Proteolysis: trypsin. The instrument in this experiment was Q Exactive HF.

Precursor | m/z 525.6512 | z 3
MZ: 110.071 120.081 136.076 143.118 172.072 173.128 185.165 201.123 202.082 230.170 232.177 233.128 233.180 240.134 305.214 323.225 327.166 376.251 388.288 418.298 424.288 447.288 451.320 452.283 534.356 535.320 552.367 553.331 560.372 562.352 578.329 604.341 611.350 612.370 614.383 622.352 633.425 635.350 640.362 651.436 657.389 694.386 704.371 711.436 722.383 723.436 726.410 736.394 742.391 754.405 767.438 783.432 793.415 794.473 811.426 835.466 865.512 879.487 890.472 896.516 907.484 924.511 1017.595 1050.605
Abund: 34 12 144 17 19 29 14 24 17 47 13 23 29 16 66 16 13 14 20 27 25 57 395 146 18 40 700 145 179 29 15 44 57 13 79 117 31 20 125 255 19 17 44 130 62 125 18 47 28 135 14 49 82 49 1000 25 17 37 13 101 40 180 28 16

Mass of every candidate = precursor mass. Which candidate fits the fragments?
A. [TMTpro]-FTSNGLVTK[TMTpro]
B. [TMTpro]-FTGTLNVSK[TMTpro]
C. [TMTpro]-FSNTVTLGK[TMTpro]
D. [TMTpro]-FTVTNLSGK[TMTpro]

Answer: A, [TMTpro]-FTSNGLVTK[TMTpro]. Number of matched b and y ions: 9 for A, 3 for B, 3 for C and 3 for D.

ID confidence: high
What each peak is:
120.081	F immonium
172.072	int(NG)
173.128	int(VT-CO)
201.123	int(VT)
202.082	int(SN)
305.214	whole tag
424.288	a1
451.320	y1
452.283	b1
534.356	y2-H2O
535.320	b2-H2O
552.367	y2
553.331	b2
612.370	a3
622.352	b3-H2O
633.425	y3-H2O
640.362	b3
651.436	y3
726.410	a4
736.394	b4-H2O
754.405	b4
783.432	a5
793.415	b5-H2O
811.426	b5
896.516	a6
907.484	b6-NH3
924.511	b6